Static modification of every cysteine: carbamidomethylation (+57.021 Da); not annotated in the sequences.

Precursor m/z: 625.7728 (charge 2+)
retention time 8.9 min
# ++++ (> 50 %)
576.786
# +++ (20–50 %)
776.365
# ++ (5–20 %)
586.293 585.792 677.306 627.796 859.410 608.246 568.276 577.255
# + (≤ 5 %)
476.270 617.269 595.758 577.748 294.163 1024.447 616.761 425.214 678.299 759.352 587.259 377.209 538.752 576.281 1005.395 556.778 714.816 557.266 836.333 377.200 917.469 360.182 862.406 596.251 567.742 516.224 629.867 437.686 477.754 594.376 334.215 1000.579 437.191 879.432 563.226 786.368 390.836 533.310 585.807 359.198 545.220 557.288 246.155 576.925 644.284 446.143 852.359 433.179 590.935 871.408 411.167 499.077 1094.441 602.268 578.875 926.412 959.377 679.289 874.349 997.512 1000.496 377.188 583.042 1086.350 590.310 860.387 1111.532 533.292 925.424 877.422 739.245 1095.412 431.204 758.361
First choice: RHT[Phospho]VGGGEMAR - high
PTMs: phosphorylation on T3 | Monoisotopic mass: 1249.5387 Da | Error: -6.1 ppm | Matched intensity: 52% | Backbone bonds with an ion: 6 of 10 | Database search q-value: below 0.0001 | From protein: Proline-rich protein 14 (PRR14, Q9BWN1) | Protein's organism: Homo sapiens
Fragment annotation: 246.155: y2 | 294.163: b2 | 377.200: y3 | 377.209: b3-H3PO4 | 437.686: b8++ | 476.270: b4-H3PO4 | 533.292: b5-H3PO4 | 576.786: parent-H3PO4++ | 590.310: b6-H3PO4 | 602.268: y6-H2O | 616.761: parent-H2O++ | 617.269: parent-NH3++ | 677.306: y7 | 758.361: y8-H2O | 759.352: y8-NH3 | 776.365: y8 | 859.410: y9-H3PO4 | 874.349: b8 | 1005.395: b9 | 1094.441: y10

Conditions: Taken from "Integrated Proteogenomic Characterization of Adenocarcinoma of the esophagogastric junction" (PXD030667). The material is from Homo sapiens. Proteolysis was carried out with trypsin. Note that the instrument was autoflex.